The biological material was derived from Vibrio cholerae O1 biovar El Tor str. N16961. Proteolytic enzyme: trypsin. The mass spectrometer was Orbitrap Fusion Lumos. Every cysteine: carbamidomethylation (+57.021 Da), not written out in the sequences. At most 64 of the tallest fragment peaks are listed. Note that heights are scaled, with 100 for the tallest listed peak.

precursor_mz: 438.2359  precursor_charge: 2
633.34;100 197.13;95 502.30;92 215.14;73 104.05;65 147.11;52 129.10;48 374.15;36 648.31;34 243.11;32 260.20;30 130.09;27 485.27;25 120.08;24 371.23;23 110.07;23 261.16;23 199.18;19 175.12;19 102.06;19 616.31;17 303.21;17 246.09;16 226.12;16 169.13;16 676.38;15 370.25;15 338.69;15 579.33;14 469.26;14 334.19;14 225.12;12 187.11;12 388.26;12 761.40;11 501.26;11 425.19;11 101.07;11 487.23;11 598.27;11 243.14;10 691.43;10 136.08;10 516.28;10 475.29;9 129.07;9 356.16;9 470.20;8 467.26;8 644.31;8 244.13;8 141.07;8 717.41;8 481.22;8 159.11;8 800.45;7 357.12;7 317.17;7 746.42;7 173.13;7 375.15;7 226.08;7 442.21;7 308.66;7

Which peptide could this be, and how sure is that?
1) ELMNQIK (prob. 99%)

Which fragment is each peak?
m/z 101.07: Imm-Q
m/z 102.06: a1
m/z 104.05: Imm-M
m/z 129.10: y1-H2O
m/z 130.09: y1-NH3
m/z 147.11: y1
m/z 215.14: a2
m/z 225.12: b2-H2O
m/z 243.11: internal-NQ
m/z 243.14: b2
m/z 246.09: internal-MN
m/z 260.20: y2
m/z 308.66: y5-NH3++
m/z 317.17: y5++
m/z 356.16: b3-H2O
m/z 370.25: y3-H2O
m/z 371.23: y3-NH3
m/z 374.15: internal-MNQ
m/z 388.26: y3
m/z 470.20: b4-H2O
m/z 485.27: y4-NH3
m/z 487.23: internal-LMNQ
m/z 502.30: y4
m/z 598.27: b5-H2O
m/z 616.31: y5-NH3
m/z 633.34: y5
m/z 746.42: y6

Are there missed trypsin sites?
There are none.

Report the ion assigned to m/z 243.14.
For m/z 243.14, the assignment is b2: the first 2 residues (EL), charge 1+.